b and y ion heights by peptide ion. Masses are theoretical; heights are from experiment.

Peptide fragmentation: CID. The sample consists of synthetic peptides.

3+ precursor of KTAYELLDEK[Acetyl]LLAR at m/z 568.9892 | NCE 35
175.119	10	y1
236.666	2	y4^2
246.156	81	y2
301.187	1	b3
321.719	4	y5^2
353.692	3	b6^2
359.240	55	y3
386.240	10	y6^2
410.234	11	b7^2
443.753	22	y7^2
464.250	6	b4
467.748	10	b8^2
472.324	54	y4
500.295	9	y8^2
532.269	18	b9^2
556.837	15	y9^2
593.293	10	b5
617.322	42	b10^2
621.359	2	y10^2
642.430	20	y5
673.864	64	b11^2
706.377	29	b6
730.406	100	b12^2
738.409	1	y12^2
765.924	64	b13^2
771.472	9	y6
788.933	2	y13^2
819.461	25	b7
886.499	21	y7
934.488	9	b8
999.583	2	y8
1063.531	4	b9
1233.636	3	b10
1346.720	1	b11

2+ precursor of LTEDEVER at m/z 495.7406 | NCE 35
175.119	9	y1
215.139	23	b2
266.640	1	y4^2
304.162	14	y2
324.153	1	y5^2
344.182	5	b3
388.675	6	y6^2
403.230	16	y3
439.199	24	y7^2
459.209	13	b4
532.273	11	y4
588.251	4	b5
647.299	32	y5
687.320	4	b6
776.342	100	y6
816.362	5	b7
877.390	19	y7

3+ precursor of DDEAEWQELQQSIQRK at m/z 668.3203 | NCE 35
231.061	2	b2
303.214	34	y2
316.198	7	y5^2
360.104	2	b3
380.227	8	y6^2
431.272	2	y3
444.257	5	y7^2
500.799	4	y8^2
544.357	2	y4
560.183	12	b5
565.320	13	y9^2
629.349	2	y10^2
631.389	98	y5
722.389	6	y11^2
746.263	5	b6
759.447	100	y6
822.429	1	y13^2
874.321	32	b7
886.950	5	y14^2
887.506	5	y7
928.924	6	b15^2
944.463	4	y15^2
1003.364	14	b8
1116.448	10	b9
1129.632	2	y9
1244.507	13	b10
1372.565	6	b11

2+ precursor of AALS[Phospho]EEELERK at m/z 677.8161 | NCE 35
256.166	9	b3
303.214	100	y2
402.217	16	y6^2
423.164	8	b4
432.257	52	y3
466.738	10	y7^2
545.341	80	y4
550.237	45	y8^2
552.207	2	b5
604.763	20	b10^2
606.779	59	y9^2
642.298	48	y10^2
681.249	1	b6
803.426	47	y6
810.292	8	b7
923.376	11	b8
932.468	59	y7
1052.418	10	b9
1099.467	9	y8
1208.520	22	b10
1212.551	3	y9

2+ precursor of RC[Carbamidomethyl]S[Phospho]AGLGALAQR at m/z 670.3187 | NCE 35
303.178	6	y2
317.139	18	b2
363.144	2	b6^2
374.215	12	y3
428.754	2	y9^2
484.137	4	b3
487.299	16	y4
512.253	1	y10^2
519.234	5	b10^2
555.174	5	b4
558.336	12	y5
583.263	3	b11^2
592.268	3	y11^2
612.196	100	b5
615.357	33	y6
725.280	16	b6
728.441	11	y7
782.302	7	b7
785.463	27	y8
853.339	9	b8
856.500	48	y9
966.423	13	b9
1023.498	17	y10
1037.460	6	b10
1165.518	10	b11
1183.529	2	y11

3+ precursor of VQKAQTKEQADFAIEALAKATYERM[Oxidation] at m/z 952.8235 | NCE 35
322.154	5	y2
356.229	5	b3
427.266	12	b4
451.197	5	y3
457.259	2	b8^2
493.242	7	y8^2
549.784	12	y9^2
555.325	9	b5
556.807	7	b10^2
585.303	12	y10^2
614.260	16	y4
649.824	5	y11^2
656.373	12	b6
687.854	5	b12^2
706.366	12	y12^2
715.308	44	y5
723.373	30	b13^2
741.885	5	y13^2
779.915	12	b14^2
784.468	19	b7
786.345	100	y6
815.419	35	y14^2
844.436	26	b15^2
872.932	12	y15^2
879.955	47	b16^2
908.451	16	y16^2
913.510	14	b8
914.440	81	y7
936.497	16	b17^2
972.480	37	y17^2
985.477	58	y8
1036.063	19	b19^2
1037.001	49	y18^2
1041.569	9	b9
1071.581	37	b20^2
1098.561	28	y9
1101.049	44	y19^2
1112.606	9	b10
1122.105	23	b21^2
1151.573	53	y20^2
1169.598	21	y10
1203.637	16	b22^2
1215.602	30	y21^2
1227.633	21	b11
1251.121	79	y22^2
1268.158	28	b23^2
1298.641	21	y11
1315.168	33	y23^2
1346.209	5	b24^2
1374.701	5	b12
1411.725	9	y12
1445.738	7	b13
1482.762	2	y13
1558.822	7	b14
1629.830	5	y14
1687.865	5	b15

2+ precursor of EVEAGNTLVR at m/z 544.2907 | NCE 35
175.119	21	y1
229.118	14	b2
274.187	36	y2
358.161	9	b3
365.714	2	y7^2
387.271	30	y3
429.198	9	b4
430.235	23	y8^2
479.769	4	y9^2
486.219	12	b5
488.319	29	y4
600.262	4	b6
602.362	23	y5
659.383	100	y6
730.421	52	y7
814.394	4	b8
859.463	45	y8
913.463	7	b9

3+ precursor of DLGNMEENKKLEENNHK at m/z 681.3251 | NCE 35
229.118	14	b2
284.172	3	y2
286.140	23	b3
385.675	3	y6^2
398.215	1	y3
442.217	4	y7^2
512.258	9	y4
570.312	1	y9^2
580.274	10	b10^2
627.333	6	y10^2
636.816	24	b11^2
641.300	23	y5
660.266	3	b6
701.338	6	b12^2
756.376	3	y12^2
765.859	4	b13^2
770.343	29	y6
789.308	3	b7
821.896	1	y13^2
822.880	3	b14^2
878.918	14	y14^2
879.902	30	b15^2
883.427	16	y7
907.429	100	y15^2
948.431	6	b16^2

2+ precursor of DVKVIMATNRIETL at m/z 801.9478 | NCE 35
233.150	2	y2
343.198	6	b3
362.192	4	y3
423.738	12	y7^2
429.741	2	b8^2
442.266	30	b4
459.256	1	y8^2
475.276	4	y4
486.763	2	b9^2
524.776	4	y9^2
555.350	20	b5
564.813	13	b10^2
581.318	2	y10^2
621.355	17	b11^2
630.853	8	y11^2
631.377	10	y5
685.877	100	b12^2
686.391	15	b6
694.900	36	y12^2
736.401	76	b13^2
744.434	81	y13^2
745.420	54	y6
757.428	17	b7
846.468	26	y7
858.475	5	b8
917.505	33	y8
972.518	5	b9
1048.546	48	y9
1128.619	12	b10
1161.630	51	y10
1241.703	12	b11
1260.698	18	y11
1370.746	7	b12

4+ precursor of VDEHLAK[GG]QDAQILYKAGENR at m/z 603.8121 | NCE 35
215.103	4	b2
273.635	3	y5^2
289.162	12	y2
337.683	4	y6^2
344.145	1	b3
355.201	2	y9^3
397.888	4	y10^3
407.867	1	b10^3
418.204	3	y3
419.214	9	y7^2
421.567	1	y11^3
454.235	26	b7^2
459.909	2	y12^3
475.226	23	y4
481.204	7	b4
488.248	3	b12^3
502.595	7	y13^3
518.265	30	b8^2
525.942	4	b13^3
532.298	24	y9^2
546.263	45	y5
575.778	74	b9^2
580.297	3	b14^3
583.308	45	y14^3
594.288	31	b5
596.328	13	y10^2
606.987	2	y15^3
611.297	2	b10^2
622.995	3	b15^3
631.846	47	y11^2
644.681	15	y16^3
646.674	6	b16^3
665.325	25	b6
674.358	8	y6
675.326	14	b11^2
689.360	100	y12^2
690.368	40	y17^3
708.695	11	b18^3
731.868	11	b12^2
733.382	27	y18^3
753.389	38	y13^2
771.724	80	y19^3
788.410	5	b13^2
837.421	7	y7
869.942	8	b14^2
874.458	2	y14^2
907.463	7	b7
909.977	3	y15^2
933.989	2	b15^2
950.505	4	y8
966.518	3	y16^2

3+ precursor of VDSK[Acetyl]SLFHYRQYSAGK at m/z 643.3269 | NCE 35
215.103	4	b2
405.217	3	y7^2
486.749	9	y8^2
525.267	1	y5
555.278	14	y9^2
560.277	2	b9^2
628.812	16	y10^2
685.354	18	y11^2
702.357	1	b11^2
728.870	51	y12^2
783.889	2	b12^2
809.426	1	y7
813.923	24	y13^2
827.405	2	b13^2
857.439	100	y14^2
862.923	4	b14^2
891.434	13	b15^2
914.952	35	y15^2
956.484	2	b8
972.490	1	y8

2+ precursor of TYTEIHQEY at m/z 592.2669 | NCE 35
182.081	9	y1
265.118	26	b2
366.166	4	b3
439.182	4	y3
460.211	6	y7^2
495.209	5	b4
501.730	30	b8^2
541.743	5	y8^2
576.241	19	y4
608.293	2	b5
689.325	16	y5
745.352	4	b6
818.368	12	y6
873.410	10	b7
919.416	100	y7
1002.453	28	b8

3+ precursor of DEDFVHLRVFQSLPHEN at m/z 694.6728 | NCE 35
245.077	7	b2
262.103	2	y2
360.104	19	b3
399.162	4	y3
486.233	2	y8^2
496.215	41	y4
507.172	34	b4
556.280	16	b9^2
606.241	16	b5
609.299	7	y5
613.817	70	y10^2
629.814	14	b10^2
670.359	35	y11^2
737.360	16	b12^2
738.889	100	y12^2
743.299	13	b6
788.423	48	y13^2
793.902	21	b13^2
824.390	5	y7
842.428	9	b14^2
856.384	11	b7
861.957	21	y14^2
910.958	60	b15^2
919.471	38	y15^2
971.458	5	y8
975.479	6	b16^2
983.992	6	y16^2
1070.526	3	y9
1111.553	2	b9
1258.621	1	b10
1586.796	3	b13

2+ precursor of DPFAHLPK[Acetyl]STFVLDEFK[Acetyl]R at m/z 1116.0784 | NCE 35
492.293	1	y3
568.251	4	b5
568.790	2	b10^2
621.336	7	y4
681.336	14	b6
736.362	3	y5
775.914	2	y12^2
832.456	2	y13^2
849.446	2	y6
900.986	6	y14^2
936.504	9	y15^2
948.515	3	y7
1010.039	11	y16^2
1035.526	1	b9
1058.565	100	y17^2
1095.583	4	y8
1196.631	2	y9
1283.663	2	y10
1382.710	2	b12
1495.794	1	b13
1550.821	40	y12
1610.821	3	b14
1663.905	7	y13